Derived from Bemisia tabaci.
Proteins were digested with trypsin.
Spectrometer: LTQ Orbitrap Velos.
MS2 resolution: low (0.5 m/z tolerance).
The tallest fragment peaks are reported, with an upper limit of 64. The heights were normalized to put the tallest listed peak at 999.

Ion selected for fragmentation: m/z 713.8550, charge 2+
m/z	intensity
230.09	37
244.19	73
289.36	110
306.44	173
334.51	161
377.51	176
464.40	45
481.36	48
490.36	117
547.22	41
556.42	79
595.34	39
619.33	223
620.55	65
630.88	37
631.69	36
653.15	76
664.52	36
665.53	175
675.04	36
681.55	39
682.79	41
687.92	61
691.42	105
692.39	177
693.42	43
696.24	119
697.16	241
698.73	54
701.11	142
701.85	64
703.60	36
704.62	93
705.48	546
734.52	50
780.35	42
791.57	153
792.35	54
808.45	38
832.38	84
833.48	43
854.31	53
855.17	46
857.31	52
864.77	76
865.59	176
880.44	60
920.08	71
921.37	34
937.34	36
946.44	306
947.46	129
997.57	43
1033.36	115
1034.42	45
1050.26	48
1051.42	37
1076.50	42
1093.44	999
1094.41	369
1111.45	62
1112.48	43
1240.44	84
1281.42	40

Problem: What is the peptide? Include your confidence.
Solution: WFFNNVEITEK
Chance of being right: 0.99

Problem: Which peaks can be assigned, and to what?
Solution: 490.36 is y4 | 619.33 is y5 | 832.38 is y7 | 946.44 is y8 | 1093.44 is y9 | 547.22 is y9(2+) | 1240.44 is y10 | 481.36 is b3 | 595.34 is b4 | 808.45 is b6 | 937.34 is b7 | 1076.50 is y9-17 | 691.42 is b5-18 | 692.39 is b5-17 | 1033.36 is b8-17 | 780.35 is a6 | 704.62 is p-18(2+) | 693.42 is b5-17 iso1 | 833.48 is y7 iso1 | 947.46 is y8 iso1 | 1034.42 is b8-17 iso1 | 1094.41 is y9 iso1

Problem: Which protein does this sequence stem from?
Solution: Uncharacterized protein (BEMITA_LOCUS10846, A0A9P0AKB1), residues 515 to 525.